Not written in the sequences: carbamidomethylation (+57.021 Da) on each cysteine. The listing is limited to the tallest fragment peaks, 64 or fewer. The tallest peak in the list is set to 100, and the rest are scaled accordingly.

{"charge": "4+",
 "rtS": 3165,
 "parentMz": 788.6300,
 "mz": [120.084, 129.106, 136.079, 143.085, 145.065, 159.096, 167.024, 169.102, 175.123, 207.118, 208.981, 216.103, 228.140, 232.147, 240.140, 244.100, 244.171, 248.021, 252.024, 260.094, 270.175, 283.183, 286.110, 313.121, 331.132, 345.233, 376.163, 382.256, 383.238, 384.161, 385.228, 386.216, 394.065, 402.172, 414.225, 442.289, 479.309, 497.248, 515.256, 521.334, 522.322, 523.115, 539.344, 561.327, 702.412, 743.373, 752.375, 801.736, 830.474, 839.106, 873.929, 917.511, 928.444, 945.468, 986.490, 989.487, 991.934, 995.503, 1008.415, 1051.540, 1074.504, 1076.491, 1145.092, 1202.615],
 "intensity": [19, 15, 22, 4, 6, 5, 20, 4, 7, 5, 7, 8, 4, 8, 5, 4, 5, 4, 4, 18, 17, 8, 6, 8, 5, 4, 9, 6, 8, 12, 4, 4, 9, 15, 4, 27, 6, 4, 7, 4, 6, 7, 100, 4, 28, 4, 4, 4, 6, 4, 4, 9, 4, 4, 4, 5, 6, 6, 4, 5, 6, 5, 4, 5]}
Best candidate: unidentified
Neutral mass: 3150.491 Da

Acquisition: Organism(s): Homo sapiens. Fragmentation was done with HCD.